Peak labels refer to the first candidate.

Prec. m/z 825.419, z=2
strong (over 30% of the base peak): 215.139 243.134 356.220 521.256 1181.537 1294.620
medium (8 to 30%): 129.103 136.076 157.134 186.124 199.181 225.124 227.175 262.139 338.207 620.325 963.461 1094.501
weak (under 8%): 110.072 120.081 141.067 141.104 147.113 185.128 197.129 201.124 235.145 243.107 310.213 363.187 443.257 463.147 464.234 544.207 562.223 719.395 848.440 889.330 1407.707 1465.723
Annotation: 147.113 -> y1, 262.139 -> y2, 363.187 -> y3, 464.234 -> y4, 521.256 -> y5, 620.325 -> y6, 719.395 -> y7, 848.440 -> y8, 963.461 -> y9, 1094.501 -> y10, 1181.537 -> y11, 1294.620 -> y12, 1407.707 -> y13, 243.134 -> b2, 356.220 -> b3, 129.103 -> y1-H2O, 225.124 -> b2-H2O, 338.207 -> b3-H2O, 215.139 -> a2, 199.181 -> int LI-CO, 201.124 -> int IS, 227.175 -> int LI, 463.147 -> int SMDE
Peptide: ELIISMDEVVGTTDK
Certainty: secure
Not ruled out: none close
Molecular formula: C70H120N16O27S | Calculated monoisotopic mass: 1648.8230 Da | Intensity explained: 85% | Bonds covered: 13 of 14 | Protein: Pyruvate kinase (pyk, P80885) | Protein positions: 89-103 | Residues the ladder does not order: E1-L2

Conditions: Source organism: Bacillus subtilis subsp. subtilis str. 168. Conditions of this sample: strain: 168. Protease for the digest: trypsin. Acquired on Q Exactive.